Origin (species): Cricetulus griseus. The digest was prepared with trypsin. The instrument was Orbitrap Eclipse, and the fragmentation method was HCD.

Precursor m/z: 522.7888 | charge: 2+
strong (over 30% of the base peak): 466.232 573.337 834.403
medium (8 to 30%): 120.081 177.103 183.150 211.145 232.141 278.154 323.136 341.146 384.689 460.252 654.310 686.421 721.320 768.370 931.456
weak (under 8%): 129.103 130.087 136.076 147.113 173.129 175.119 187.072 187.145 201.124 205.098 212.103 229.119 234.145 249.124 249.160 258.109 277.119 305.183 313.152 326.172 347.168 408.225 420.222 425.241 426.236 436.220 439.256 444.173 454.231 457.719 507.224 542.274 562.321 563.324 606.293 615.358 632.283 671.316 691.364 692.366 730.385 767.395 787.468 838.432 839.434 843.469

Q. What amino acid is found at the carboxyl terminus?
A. R, that is, arginine.

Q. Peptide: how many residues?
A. 10 residues long.

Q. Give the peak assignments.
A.
175.119: y1 +R
232.141: y2 +G
347.168: y3 +D
460.252: y4 +L
573.337: y5 +L
686.421: y6 +I
787.468: y7 +T
187.072: b2 +EG
258.109: b3 +A
341.146: b4-H2O
454.231: b5-H2O

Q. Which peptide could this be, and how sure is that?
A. EGATILLDGR
Assignment confidence: 0.99
Probably mixed in: IPLDVNDMK/2 at m/z 522.77, with y1 147.113, b2 211.145, y2 278.154, b4 439.256, y4 507.224, y5 606.293, y6 721.320, b7 767.395, y7 834.403, y8 931.456